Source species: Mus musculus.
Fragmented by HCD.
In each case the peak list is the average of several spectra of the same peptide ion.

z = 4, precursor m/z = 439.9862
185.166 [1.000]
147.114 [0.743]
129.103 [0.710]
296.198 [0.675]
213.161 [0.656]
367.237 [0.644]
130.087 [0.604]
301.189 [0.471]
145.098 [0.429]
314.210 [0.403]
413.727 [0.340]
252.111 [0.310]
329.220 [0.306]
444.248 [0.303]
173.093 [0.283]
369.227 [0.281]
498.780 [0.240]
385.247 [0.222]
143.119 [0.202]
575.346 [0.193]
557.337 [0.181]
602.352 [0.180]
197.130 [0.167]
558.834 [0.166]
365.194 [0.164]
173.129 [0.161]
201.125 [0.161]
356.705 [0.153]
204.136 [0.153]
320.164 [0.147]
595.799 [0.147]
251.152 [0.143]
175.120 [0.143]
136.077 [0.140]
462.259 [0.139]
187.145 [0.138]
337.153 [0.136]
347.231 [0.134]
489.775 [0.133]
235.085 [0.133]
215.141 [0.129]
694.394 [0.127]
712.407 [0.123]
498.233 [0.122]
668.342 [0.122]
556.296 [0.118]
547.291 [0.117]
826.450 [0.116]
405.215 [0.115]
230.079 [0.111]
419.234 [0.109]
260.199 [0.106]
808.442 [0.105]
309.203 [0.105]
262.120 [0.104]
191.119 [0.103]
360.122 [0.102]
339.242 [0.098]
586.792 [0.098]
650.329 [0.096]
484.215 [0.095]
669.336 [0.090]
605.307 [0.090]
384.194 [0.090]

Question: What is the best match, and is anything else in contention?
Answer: VITAFNDGLNHLDSLK [confident]

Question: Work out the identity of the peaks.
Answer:
- 185.166: a_2
- 147.114: y_1
- 129.103: y_1-H2O
- 296.198: b_3-H2O
- 213.161: b_2
- 367.237: b_4-H2O
- 130.087: y_1-NH3
- 145.098: int TA-CO
- 314.210: b_3
- 413.727: y_7(2+)
- 252.111: int NH
- 329.220: y_3-H2O
- 444.248: y_4-H2O
- 173.093: int TA
- 498.780: y_9(2+)
- 385.247: b_4
- 575.346: y_5
- 557.337: y_5-H2O
- 197.130: int IT-H2O
- 365.194: int LNH
- 173.129: int SL-CO
- 201.125: int SL
- 356.705: y_6(2+)
- 320.164: int TAF
- 251.152: int HL
- 462.259: y_4
- 187.145: int IT-CO
- 347.231: y_3
- 489.775: y_9-H2O(2+)
- 215.141: int IT
- 694.394: y_6-H2O
- 712.407: y_6
- 556.296: y_10(2+)
- 547.291: y_10-H2O(2+)
- 826.450: y_7
- 405.215: y_7-NH3(2+)
- 230.079: int ND
- 260.199: y_2
- 808.442: y_7-H2O
- 262.120: int FN